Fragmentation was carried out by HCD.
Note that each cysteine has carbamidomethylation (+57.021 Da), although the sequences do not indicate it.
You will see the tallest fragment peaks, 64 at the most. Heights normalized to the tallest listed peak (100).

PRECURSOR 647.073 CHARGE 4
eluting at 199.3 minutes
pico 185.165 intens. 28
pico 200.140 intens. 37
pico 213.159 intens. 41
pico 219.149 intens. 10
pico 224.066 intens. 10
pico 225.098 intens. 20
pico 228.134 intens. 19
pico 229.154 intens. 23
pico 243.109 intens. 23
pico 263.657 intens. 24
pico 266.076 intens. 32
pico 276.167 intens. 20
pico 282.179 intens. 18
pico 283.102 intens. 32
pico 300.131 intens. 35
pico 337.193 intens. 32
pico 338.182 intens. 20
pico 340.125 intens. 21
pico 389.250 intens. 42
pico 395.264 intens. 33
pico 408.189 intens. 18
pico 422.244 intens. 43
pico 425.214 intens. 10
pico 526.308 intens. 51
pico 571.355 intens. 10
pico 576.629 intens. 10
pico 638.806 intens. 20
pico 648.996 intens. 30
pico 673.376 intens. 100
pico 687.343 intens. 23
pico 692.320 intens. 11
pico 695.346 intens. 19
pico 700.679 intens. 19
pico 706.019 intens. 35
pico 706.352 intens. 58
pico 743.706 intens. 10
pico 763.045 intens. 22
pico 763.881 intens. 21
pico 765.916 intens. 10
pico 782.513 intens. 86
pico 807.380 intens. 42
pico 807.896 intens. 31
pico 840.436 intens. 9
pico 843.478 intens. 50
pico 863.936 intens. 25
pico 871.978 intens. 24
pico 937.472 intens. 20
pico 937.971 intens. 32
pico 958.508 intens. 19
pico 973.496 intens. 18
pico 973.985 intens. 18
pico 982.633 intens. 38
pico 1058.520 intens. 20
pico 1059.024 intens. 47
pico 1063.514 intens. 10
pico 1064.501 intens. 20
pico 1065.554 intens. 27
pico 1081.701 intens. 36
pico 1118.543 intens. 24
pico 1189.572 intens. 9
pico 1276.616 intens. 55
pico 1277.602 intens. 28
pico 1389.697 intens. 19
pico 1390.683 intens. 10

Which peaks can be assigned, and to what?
[(225.098, "SH internal"), (228.134, "GLG internal"), (243.109, "GQG internal"), (263.657, "y4++"), (276.167, "y2+"), (283.102, "b3-NH3+"), (300.131, "b3+"), (337.193, "y5++"), (338.182, "LSH internal"), (340.125, "b4-NH3+"), (389.250, "y3+"), (422.244, "y7++"), (425.214, "SHIS internal"), (526.308, "y4+"), (638.806, "y11++"), (648.996, "y17+++"), (673.376, "y5+"), (695.346, "y12++"), (706.019, "y19+++"), (706.352, "y19+++ isotope"), (743.706, "y20+++"), (763.881, "y13++"), (807.380, "y14++"), (843.478, "y7+"), (863.936, "y15++"), (937.472, "y16++"), (937.971, "y16++ isotope"), (958.508, "y8+"), (1058.520, "y19++"), (1059.024, "y19++ isotope"), (1118.543, "y9+"), (1189.572, "y10+"), (1276.616, "y11+"), (1389.697, "y12+")]

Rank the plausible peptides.
NGQGLGNAFLSHISACDGIFHLTR, 99%

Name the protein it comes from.
Obg-like ATPase 1 (OLA1, Q9NTK5), residues 102 to 125.

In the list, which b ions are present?
b3.